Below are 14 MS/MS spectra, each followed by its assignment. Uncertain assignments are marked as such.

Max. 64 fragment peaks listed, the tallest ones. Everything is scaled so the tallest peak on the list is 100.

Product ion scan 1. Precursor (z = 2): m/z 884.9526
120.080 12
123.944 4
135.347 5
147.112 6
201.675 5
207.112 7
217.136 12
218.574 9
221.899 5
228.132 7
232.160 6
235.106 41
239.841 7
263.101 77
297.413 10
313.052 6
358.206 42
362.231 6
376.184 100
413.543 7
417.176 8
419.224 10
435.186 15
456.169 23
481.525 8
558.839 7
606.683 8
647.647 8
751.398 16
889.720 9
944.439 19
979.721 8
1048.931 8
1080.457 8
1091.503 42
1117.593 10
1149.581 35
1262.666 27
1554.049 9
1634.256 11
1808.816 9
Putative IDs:
#1 DFLMINNGIYQEIAK (prob. 90%)
Molecular formula: C80H125N19O24S
Residues the ladder does not order: D1-F2, N6-I9, Y10-A14
Fragment assignments: imm F at 120.080, y1 at 147.112, IN internal at 228.132, a2 at 235.106, b2 at 263.101, b3 at 376.184, y6 at 751.398, y10 at 1149.581, y11 at 1262.666

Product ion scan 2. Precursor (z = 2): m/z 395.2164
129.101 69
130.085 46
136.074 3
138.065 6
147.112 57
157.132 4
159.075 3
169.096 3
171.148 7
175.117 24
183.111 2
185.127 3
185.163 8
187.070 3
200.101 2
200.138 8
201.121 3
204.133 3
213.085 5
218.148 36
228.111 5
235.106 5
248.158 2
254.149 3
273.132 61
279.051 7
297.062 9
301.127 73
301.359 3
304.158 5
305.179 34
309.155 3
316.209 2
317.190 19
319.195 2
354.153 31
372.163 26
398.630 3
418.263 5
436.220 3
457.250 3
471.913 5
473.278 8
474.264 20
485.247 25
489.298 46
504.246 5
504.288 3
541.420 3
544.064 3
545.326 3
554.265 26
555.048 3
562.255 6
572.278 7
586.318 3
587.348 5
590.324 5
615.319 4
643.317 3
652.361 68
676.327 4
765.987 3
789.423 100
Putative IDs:
#1 HYAISAK (prob. 99%)
Molecular formula: C36H56N10O10
Residues the ladder does not order: none
Fragment assignments: y1-H2O at 129.101, y1-NH3 at 130.085, imm Y at 136.074, y1 at 147.112, AI-CO internal at 157.132, SA internal at 159.075, AI internal at 185.127, y2-H2O at 200.138, y2-NH3 at 201.121, y2 at 218.148, YA internal at 235.106, a2 at 273.132, b2 at 301.127, y3 at 305.179, b3-H2O at 354.153, b3 at 372.163, y4 at 418.263, a4 at 457.250, b4 at 485.247, y5 at 489.298, b5-H2O at 554.265, b5 at 572.278, a6 at 615.319, b6 at 643.317, y6 at 652.361, precursor at 789.423

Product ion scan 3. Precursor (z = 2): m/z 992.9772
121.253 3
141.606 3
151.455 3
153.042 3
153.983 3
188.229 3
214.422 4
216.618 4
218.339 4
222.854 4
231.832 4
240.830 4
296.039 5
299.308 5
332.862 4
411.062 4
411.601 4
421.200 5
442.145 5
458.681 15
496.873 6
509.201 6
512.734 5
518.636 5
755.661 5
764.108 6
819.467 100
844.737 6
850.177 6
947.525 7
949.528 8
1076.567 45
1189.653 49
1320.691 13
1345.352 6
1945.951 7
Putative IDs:
#1 NDSGYQMIEQPGTIYLR (prob. 90%)
Molecular formula: C86H133N23O29S
Residues the ladder does not order: N1-Q6, P11-R17
Fragment assignments: y7 at 819.467, y8 at 947.525, y9 at 1076.567, y10 at 1189.653, y11 at 1320.691

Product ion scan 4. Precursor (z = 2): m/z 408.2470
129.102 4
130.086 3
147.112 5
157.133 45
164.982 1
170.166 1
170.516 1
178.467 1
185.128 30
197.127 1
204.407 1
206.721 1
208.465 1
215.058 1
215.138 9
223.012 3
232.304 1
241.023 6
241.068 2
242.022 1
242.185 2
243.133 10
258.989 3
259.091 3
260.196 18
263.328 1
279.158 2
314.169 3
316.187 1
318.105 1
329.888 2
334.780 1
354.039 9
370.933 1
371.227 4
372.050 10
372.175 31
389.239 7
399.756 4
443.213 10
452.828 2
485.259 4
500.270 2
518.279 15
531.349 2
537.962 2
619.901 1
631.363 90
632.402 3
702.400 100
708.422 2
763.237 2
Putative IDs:
#1 LALEEIK (prob. 99%)
Molecular formula: C37H66N8O12
Residues the ladder does not order: none
Fragment assignments: y1-H2O at 129.102, y1-NH3 at 130.086, y1 at 147.112, a2 at 157.133, b2 at 185.128, LE-CO internal at 215.138, y2-H2O at 242.185, LE internal at 243.133, EE internal at 259.091, y2 at 260.196, ALE internal at 314.169, y5++ at 316.187, y3-H2O at 371.227, LEE internal at 372.175, y3 at 389.239, ALEE internal at 443.213, LEEI internal at 485.259, y4-H2O at 500.270, y4 at 518.279, y5 at 631.363, y6 at 702.400

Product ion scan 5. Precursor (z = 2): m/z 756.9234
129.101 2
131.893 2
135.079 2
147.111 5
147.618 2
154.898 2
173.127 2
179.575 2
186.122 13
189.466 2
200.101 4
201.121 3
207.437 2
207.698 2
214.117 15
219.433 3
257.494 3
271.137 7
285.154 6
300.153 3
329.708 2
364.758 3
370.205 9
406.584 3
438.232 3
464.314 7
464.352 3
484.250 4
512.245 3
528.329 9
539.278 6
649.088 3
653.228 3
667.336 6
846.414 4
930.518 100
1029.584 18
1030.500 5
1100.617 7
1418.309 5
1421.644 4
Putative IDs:
#1 NVAQAVPSTSVAAAVK (prob. 90%)
Molecular formula: C65H113N19O22
Residues the ladder does not order: N1-V2, P7-V15
Fragment assignments: y1-H2O at 129.101, y1 at 147.111, a2 at 186.122, AQ internal at 200.101, b2 at 214.117, AQA internal at 271.137, b3 at 285.154, VAQA internal at 370.205, b5 at 484.250, y10 at 930.518, y11 at 1029.584, y12 at 1100.617

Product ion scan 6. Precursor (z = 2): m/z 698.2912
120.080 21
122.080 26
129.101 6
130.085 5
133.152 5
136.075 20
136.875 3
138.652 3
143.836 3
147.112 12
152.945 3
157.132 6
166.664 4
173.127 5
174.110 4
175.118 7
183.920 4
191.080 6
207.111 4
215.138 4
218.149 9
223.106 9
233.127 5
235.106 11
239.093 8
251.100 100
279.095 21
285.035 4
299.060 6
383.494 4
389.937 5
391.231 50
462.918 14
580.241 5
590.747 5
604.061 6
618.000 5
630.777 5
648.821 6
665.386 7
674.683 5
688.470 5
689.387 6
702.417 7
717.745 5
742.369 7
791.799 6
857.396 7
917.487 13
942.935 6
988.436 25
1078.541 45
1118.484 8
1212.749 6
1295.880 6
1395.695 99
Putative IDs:
#1 DYEMDTSYPFK (prob. 99%)
Molecular formula: C63H86N12O22S
Residues the ladder does not order: D1-Y2, T6-Y8, P9-F10
Fragment assignments: imm F at 120.080, y1-H2O at 129.101, y1-NH3 at 130.085, imm Y at 136.075, y1 at 147.112, a2 at 251.100, b2 at 279.095, y3 at 391.231, y6 at 742.369, y7 at 857.396, y8 at 988.436

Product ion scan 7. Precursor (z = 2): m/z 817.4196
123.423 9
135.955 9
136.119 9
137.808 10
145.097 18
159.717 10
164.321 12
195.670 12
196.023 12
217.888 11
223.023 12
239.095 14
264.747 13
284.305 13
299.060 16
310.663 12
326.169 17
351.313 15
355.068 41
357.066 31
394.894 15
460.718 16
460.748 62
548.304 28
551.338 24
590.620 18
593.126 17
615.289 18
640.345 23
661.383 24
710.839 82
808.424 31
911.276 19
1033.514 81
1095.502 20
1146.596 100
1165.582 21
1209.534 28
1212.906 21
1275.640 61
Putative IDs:
#1 TASVELNEEISNISK (prob. 90%)
Molecular formula: C68H116N18O28
Residues the ladder does not order: T1-V4, N7-E9, S11-K15
Fragment assignments: a2 at 145.097, y5 at 548.304, y6 at 661.383, y9 at 1033.514, y10 at 1146.596, y11 at 1275.640

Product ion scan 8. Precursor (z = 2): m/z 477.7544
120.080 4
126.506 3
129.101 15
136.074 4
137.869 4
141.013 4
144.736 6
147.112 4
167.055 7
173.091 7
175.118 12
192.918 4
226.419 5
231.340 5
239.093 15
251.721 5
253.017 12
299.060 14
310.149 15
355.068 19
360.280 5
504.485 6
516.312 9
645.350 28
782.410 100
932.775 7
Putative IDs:
#1 TAHEIVER (prob. 99%)
Molecular formula: C40H67N13O14
Residues the ladder does not order: T1-A2, I5-E7
Fragment assignments: b2 at 173.091, y1 at 175.118, b3 at 310.149, y4 at 516.312, y5 at 645.350, y6 at 782.410

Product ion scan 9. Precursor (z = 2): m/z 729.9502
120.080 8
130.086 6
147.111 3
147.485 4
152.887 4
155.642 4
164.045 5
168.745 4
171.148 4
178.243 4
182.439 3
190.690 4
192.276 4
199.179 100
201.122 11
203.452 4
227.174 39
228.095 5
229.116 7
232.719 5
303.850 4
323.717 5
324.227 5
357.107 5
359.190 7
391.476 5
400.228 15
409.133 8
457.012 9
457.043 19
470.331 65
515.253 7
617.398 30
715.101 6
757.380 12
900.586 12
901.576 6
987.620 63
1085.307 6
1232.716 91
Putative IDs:
#1 LISSASGIIFPIIK (prob. 90%)
Molecular formula: C70H119N15O18
Residues the ladder does not order: S3-A5, G7-I9, P11-I13
Fragment assignments: imm F at 120.080, y1-NH3 at 130.086, y1 at 147.111, a2 at 199.179, IS internal at 201.122, b2 at 227.174, PII internal at 324.227, ISSA internal at 359.190, y4 at 470.331, y5 at 617.398, y8 at 900.586, y9 at 987.620, y12 at 1232.716

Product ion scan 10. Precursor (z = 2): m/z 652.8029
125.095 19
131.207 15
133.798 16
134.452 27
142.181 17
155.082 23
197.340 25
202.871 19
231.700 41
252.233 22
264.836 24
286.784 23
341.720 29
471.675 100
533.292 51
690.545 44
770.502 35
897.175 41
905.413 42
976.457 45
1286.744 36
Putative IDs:
#1 AEQAENEGTEVK (prob. 90%)
Molecular formula: C52H85N15O24
Residues the ladder does not order: A1-Q3, E5-E7, G8-K12
Fragment assignments: y5 at 533.292, y8 at 905.413, y9 at 976.457

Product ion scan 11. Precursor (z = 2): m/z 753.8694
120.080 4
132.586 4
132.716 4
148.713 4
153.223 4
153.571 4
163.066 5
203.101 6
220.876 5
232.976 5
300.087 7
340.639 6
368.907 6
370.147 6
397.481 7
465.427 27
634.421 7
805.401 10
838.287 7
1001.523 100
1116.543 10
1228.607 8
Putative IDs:
#1 TTSTDPVSDIDVTR (prob. 90%)
Molecular formula: C61H103N17O27
Residues the ladder does not order: S3-T4, P6-V7, S8-R14
Fragment assignments: b2 at 203.101, y7 at 805.401, y9 at 1001.523, y10 at 1116.543

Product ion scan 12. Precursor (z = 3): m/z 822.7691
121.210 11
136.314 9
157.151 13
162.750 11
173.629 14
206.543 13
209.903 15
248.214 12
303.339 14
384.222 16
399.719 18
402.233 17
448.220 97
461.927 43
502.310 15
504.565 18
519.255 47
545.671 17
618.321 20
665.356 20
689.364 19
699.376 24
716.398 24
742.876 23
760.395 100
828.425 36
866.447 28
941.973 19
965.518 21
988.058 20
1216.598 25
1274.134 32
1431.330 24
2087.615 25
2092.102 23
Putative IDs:
#1 VVDPSSIVSVAPVGGENVAAVAPGM(ox)K (prob. 60%)
Fragment assignments: y4-CH4SO at 384.222, y4 at 448.220, y5 at 519.255, y6 at 618.321, y7 at 689.364, y8 at 760.395, b9-H2O at 866.447, b10-H2O at 965.518, y13 at 1216.598

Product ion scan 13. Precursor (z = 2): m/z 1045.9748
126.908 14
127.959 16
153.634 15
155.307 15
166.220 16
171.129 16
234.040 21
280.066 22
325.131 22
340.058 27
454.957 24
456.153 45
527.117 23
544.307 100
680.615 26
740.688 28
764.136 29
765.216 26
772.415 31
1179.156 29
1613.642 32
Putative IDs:
#1 DDTDDDGMIELVLDPSVNK (prob. 60%)
Fragment assignments: y5 at 544.307, y7 at 772.415

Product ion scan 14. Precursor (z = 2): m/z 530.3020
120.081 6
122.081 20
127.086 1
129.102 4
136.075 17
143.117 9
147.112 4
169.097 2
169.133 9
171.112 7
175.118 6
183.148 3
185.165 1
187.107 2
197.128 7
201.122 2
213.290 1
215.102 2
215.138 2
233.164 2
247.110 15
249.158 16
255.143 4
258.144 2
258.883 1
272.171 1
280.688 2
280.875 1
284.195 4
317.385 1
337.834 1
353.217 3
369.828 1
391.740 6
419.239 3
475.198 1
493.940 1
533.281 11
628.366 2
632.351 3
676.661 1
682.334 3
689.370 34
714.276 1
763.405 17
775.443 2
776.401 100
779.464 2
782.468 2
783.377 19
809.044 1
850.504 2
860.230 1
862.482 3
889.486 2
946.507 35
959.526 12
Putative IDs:
#1 LGISGVNFPR (prob. 99%)
Molecular formula: C48H78N14O13
Residues the ladder does not order: none
Fragment assignments: imm F at 120.081, a2 at 143.117, b2 at 171.112, y1 at 175.118, IS internal at 201.122, y2-NH3 at 255.143, GIS internal at 258.144, y2 at 272.171, b3 at 284.195, b4-H2O at 353.217, y3 at 419.239, y4 at 533.281, y5 at 632.351, y6 at 689.370, y7 at 776.401, y8 at 889.486, y9 at 946.507

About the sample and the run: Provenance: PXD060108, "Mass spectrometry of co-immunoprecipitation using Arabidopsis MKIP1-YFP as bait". The sample material stems from Arabidopsis thaliana. Protease: trypsin. Spectrometer: Q Exactive. Charge deconvolution was applied to those fragments whose charge was readable.